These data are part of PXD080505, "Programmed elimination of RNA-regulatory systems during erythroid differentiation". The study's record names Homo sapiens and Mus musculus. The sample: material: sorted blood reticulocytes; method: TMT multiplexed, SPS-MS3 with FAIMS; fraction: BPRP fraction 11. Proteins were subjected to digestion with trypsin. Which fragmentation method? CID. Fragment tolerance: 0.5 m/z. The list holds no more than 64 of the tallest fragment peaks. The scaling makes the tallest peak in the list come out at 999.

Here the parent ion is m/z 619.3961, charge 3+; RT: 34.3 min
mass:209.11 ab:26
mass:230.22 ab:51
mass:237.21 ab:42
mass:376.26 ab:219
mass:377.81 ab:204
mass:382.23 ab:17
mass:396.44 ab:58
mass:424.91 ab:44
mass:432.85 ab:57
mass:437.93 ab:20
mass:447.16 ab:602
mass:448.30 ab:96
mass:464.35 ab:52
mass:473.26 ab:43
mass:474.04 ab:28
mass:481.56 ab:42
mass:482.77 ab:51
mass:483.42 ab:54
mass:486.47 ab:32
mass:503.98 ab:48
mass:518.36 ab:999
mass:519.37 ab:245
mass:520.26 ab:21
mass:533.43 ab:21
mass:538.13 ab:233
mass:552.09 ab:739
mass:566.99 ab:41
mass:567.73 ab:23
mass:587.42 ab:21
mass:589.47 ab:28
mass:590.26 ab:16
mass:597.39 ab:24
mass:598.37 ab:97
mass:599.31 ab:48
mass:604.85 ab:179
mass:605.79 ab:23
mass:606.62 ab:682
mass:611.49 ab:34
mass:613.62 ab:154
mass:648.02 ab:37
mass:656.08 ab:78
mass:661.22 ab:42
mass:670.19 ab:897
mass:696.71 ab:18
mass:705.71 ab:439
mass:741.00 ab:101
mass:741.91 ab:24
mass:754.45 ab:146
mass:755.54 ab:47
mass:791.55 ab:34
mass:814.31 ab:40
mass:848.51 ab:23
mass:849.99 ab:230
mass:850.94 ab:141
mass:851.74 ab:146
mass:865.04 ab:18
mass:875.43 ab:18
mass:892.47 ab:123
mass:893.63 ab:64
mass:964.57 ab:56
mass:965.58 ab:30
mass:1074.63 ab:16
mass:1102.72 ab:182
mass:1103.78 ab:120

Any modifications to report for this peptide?
Yes, report a TMT 6/10/11-plex tag on the N-terminus, a TMT 6/10/11-plex tag on K1 and a TMT 6/10/11-plex tag on K11.

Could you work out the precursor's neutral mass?
First m/z − 1.00728, then × 3: 1855.166 Da.

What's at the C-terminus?
K, that is, lysine.

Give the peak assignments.
mz,ion
376.26,y1+
518.36,y3+
754.45,y5+
377.81,y5++
964.57,y7+
482.77,y7++
533.43,y8++
606.62,y9++
587.42,b1+
791.55,b3+
396.44,b3++
892.47,b4+
1102.72,b6+
552.09,b6++
670.19,b8++
705.71,b9++
741.00,b10++
447.16,y2+ or b8+++
613.62,precursor-H2O+++
519.37,y3+ iso1
755.54,y5+ iso1
893.63,b4+ iso1
965.58,y7+ iso1
1103.78,b6+ iso1

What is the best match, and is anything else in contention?
[TMT6plex]-K[TMT6plex]GFTPLHVAAK[TMT6plex] (confidence 99%)

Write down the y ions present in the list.
y1, y3, y5, y7, y8 and y9.

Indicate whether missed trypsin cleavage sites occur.
1: after K1.